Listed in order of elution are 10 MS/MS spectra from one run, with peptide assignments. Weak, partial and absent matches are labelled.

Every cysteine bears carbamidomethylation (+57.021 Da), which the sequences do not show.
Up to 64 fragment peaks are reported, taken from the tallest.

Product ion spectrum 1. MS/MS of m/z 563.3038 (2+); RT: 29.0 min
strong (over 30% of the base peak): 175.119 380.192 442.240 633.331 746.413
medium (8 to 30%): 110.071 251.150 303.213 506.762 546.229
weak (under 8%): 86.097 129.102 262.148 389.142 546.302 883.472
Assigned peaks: y1 +R at 175.12; y2 +K at 303.21; y5 +GGE at 546.30; y6 +S at 633.33; y7 +L at 746.41; y8 +H at 883.47; y8^2+ at 442.24; y9^2+ +E at 506.76; b3 +IEH at 380.19; int(HL) at 251.15; Imm-L/I at 86.10; Imm-H at 110.07
Hits: {"IEHLSGGEKR": "99%"}
Protein match: Energy-dependent translational throttle protein EttA (ettA, Q88Q24)

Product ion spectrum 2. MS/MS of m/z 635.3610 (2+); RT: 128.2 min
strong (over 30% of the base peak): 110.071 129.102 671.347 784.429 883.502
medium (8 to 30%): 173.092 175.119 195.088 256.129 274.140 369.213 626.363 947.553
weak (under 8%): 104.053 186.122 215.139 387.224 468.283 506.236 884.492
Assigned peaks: y1 +R at 175.12; y6 at 671.35; y7 +L at 784.43; y8 +V at 883.50; b2 +TA at 173.09; b3 +T at 274.14; b4 +L at 387.22; b3-H2O at 256.13; b4-H2O at 369.21; b5-H2O at 468.28; int(TL) at 215.14
Hits: {"TATLVLPVGENR": "50%", "TATLVIPVGENR": "50%"}
These differ only by I and L, which have the same mass.

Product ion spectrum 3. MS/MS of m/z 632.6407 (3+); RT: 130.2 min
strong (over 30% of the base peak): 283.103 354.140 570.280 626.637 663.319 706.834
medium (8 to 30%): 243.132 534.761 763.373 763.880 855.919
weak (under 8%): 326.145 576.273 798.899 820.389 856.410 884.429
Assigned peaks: y11^2+ at 534.76; y12^2+ +A at 570.28; y13^2+ +W at 663.32; y14^2+ +S at 706.83; y15^2+ +L at 763.37; y16^2+ +A at 798.90; y17^2+ +N at 855.92; y18^2+ +G at 884.43; b3-NH3 at 283.10; b4-NH3 at 354.14; precursor-H2O^3+ at 626.64; y15^2+ 13C at 763.88
Hits: {"QGNALSWATSGGSGFRGSR": "90%"}
Protein match: Small ribosomal subunit protein uS11 (rpsK, P59374)

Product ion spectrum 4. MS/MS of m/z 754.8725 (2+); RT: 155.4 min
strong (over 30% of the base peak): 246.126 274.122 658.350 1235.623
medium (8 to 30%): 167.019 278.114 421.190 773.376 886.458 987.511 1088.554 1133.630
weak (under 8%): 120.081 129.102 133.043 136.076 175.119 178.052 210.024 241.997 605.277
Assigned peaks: y1 +R at 175.12; y6 at 658.35; y7 +D at 773.38; y8 +I at 886.46; y9 +T at 987.51; y10 +T at 1088.55; y11 +F at 1235.62; b2 +CI at 274.12; b3 +F at 421.19; b5-H2O at 605.28; a1 at 133.04; a2 at 246.13; Imm-F at 120.08
Hits: {"CIFTTIDPVTGER": "99%"}
Protein match: MOSC domain-containing protein (PP_2129, Q88L08)

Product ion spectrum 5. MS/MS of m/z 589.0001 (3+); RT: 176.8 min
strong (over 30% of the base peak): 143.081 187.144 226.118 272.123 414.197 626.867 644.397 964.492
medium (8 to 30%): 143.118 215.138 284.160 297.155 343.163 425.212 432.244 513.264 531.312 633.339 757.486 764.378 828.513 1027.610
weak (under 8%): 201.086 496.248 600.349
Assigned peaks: y4 at 432.24; y5 +V at 531.31; y6 +L at 644.40; y7 +I at 757.49; y8 +A at 828.51; y10 +AQ at 1027.61; y12^2+ +PQ at 626.87; b2 +AA at 143.08; b3 +E at 272.12; b4 +A at 343.16; b5 +A at 414.20; b6 +V at 513.26; int(AE) at 201.09; int(PQ) at 226.12; int(PQA) at 297.16; int(PQAQ) at 425.21; int(PQAQA) at 496.25
Hits: {"AAEAAVPQAQAILVDAVK": "75%", "AAEAAVPQAQALLVDAVK": "25%"}
These differ only by I and L, which have the same mass.

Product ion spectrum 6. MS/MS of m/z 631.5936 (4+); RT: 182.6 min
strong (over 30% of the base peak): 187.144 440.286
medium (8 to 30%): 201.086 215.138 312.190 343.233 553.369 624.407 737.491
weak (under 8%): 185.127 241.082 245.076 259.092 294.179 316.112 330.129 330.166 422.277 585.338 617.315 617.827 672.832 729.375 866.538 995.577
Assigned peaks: y3 +PVK at 343.23; y4 +P at 440.29; y5 +L at 553.37; y6 +A at 624.41; y7 +L at 737.49; y8 +E at 866.54; y9 +E at 995.58; b2 +TL at 215.14; b3 +D at 330.17; b12^2+ at 672.83; b13^2+ +L at 729.38; y4-H2O at 422.28; a2 at 187.14; int(LA) at 185.13; int(EA) at 201.09; int(EE-H2O) at 241.08; int(DE) at 245.08; int(EE) at 259.09; int(PPV) at 294.18; int(DEA) at 316.11; int(EAE) at 330.13
Hits: {"TLDEAETIKNTQLAEELALPPVK": "99%"}
Protein match: Iron-sulfur cluster assembly scaffold protein IscU (iscU, Q88PK7)

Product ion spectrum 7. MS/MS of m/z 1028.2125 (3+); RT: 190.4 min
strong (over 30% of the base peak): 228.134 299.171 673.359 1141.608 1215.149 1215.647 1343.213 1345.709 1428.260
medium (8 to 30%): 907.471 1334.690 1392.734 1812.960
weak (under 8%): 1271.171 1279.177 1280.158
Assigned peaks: y7 at 907.47; y11 at 1345.71; y11^2+ at 673.36; y15 at 1812.96; y20^2+ at 1141.61; y21^2+ +F at 1215.15; y22^2+ +Q at 1279.18; y23^2+ +Q at 1343.21; y24^2+ +V at 1392.73; y25^2+ +A at 1428.26; b2 +VQ at 228.13; b3 +A at 299.17; y23-NH3^2+ at 1334.69; y21^2+ 13C at 1215.65
Hits: {"VQAVQQFGGNIKPEQLPVELFEEQAKR": "90%"}
Protein match: Trigger factor (tig, Q88KJ1)

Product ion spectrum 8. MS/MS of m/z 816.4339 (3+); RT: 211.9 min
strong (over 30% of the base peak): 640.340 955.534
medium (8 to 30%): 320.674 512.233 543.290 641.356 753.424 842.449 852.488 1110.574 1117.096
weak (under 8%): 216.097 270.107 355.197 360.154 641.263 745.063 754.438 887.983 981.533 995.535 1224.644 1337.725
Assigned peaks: y6 at 640.34; y6^2+ at 320.67; y7 +L at 753.42; y8 +V at 852.49; y9 +E at 981.53; y10 +E at 1110.57; b5 at 543.29; b7 +WL at 842.45; b8 +L at 955.53; b11 +PDG at 1224.64; b12 +I at 1337.73; int(PDG) at 270.11; int(PDGIE) at 512.23
Hits: {"ATVDRWLLPDGIEEVLPPEAAR": "90%"}
Protein match: ATP phosphoribosyltransferase regulatory subunit (hisZ, Q88DD7)

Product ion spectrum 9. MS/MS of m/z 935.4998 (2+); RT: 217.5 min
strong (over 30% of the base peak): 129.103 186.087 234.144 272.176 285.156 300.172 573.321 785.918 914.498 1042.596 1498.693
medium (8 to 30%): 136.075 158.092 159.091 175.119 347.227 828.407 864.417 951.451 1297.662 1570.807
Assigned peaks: y2 +SK at 234.14; y3 +L at 347.23; y5 +PE at 573.32; y8 +PLM at 914.50; y9 +K at 1042.60; y13 at 1570.81; y13^2+ at 785.92; b2 +WI at 300.17; b6 at 828.41; b10 at 1297.66; y1-H2O at 129.10; a2 at 272.18; Imm-W at 159.09
Hits: {"WIWDQVKPLMPELSK": "90%"}
Protein match: 6-carboxy-5,6,7,8-tetrahydropterin synthase (queD, Q88KE9)

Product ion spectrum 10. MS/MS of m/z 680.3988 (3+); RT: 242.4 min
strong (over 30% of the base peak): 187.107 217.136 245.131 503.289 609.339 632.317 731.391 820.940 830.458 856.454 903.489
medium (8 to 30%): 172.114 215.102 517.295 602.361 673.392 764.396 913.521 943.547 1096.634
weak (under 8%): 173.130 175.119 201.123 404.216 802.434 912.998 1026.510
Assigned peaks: y3 +QEK at 404.22; y4 +I at 517.30; y5 +D at 632.32; y6 +V at 731.39; y7 +V at 830.46; y8 +L at 943.55; b2 +ML at 245.13; b10 at 1096.63; a2 at 217.14; int(VD-CO) at 187.11; int(VD) at 215.10
Hits: {"MLIDPLKATLLVVDIQEK": "90%"}
Protein match: Hydrolase, isochorismatase family (PP_3806, Q88GB8)
Probable co-eluting peptide: LTDDPSVLNAITEAVTLNR (3+, m/z 681.36): y1 at 175.12; y4 at 503.29; y5 at 602.36; y6 at 673.39; y7 at 802.43; y8 at 903.49; b10 at 1026.51

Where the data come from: organism=Pseudomonas putida KT2440. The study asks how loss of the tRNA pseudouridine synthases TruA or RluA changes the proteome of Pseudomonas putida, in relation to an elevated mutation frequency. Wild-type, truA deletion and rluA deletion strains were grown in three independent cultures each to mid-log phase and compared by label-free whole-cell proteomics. Experimental condition: strain: PaW85 (KT2440 isogenic); material: whole cells; genotype: truA deletion; medium: M9 glucose + casamino acids; time: mid-log phase. Proteolysis: trypsin. Spectra were acquired on LTQ Orbitrap XL.